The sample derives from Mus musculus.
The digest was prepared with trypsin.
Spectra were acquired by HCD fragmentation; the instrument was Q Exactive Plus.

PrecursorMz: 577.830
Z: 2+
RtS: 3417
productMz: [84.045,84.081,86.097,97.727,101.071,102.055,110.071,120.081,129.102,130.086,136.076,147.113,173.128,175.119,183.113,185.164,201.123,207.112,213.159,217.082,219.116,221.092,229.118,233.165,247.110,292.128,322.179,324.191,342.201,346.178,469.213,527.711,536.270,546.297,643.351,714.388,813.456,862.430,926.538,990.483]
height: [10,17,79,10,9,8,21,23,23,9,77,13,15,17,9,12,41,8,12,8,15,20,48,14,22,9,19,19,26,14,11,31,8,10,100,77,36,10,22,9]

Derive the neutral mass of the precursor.
Subtract 1.00728 from the m/z and multiply the result by 2: 1153.645 Da.

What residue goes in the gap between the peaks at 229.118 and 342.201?
Peak-to-peak difference 113.083; matches leucine or isoleucine (L/I), residue mass 113.084.

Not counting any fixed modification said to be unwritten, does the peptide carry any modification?
None.

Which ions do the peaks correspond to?
175.119 y1 +R
546.297 y5
643.351 y6 +P
322.179 y6²⁺
714.388 y7 +A
813.456 y8 +V
926.538 y9 +L
229.118 b2 +EV
342.201 b3 +L
324.191 b3-H2O
102.055 a1
201.123 a2
185.164 internal VL-CO
213.159 internal VL
84.045 immonium E-H2O
86.097 immonium L/I
101.071 immonium Q

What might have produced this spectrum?
EVLVAPGVSQR
Est. probability: 0.99